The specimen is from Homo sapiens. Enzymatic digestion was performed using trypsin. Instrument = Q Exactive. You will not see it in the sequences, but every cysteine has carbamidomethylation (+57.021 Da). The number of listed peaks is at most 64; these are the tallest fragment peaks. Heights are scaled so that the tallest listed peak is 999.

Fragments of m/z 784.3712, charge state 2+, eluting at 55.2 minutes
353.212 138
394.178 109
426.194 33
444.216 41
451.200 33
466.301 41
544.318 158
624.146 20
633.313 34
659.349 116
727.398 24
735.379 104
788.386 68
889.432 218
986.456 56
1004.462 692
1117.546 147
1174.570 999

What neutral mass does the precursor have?
1566.728 Da [(m/z − 1.00728) × 2].

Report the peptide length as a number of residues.
The peptide has 14 residues.

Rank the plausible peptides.
S(ph)LLGIDTEDAIQGR, probability 0.99

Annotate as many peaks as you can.
1174.570 is y11; 1004.462 is y9; 889.432 is y8; 544.318 is y5; 1117.546 is y10; 353.212 is b4-98; 659.349 is y6; 394.178 is b3; 735.379 is precursor-98^2+; 788.386 is y7; 986.456 is y9-18; 466.301 is b5-98; 451.200 is b4

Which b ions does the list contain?
b3 and b4.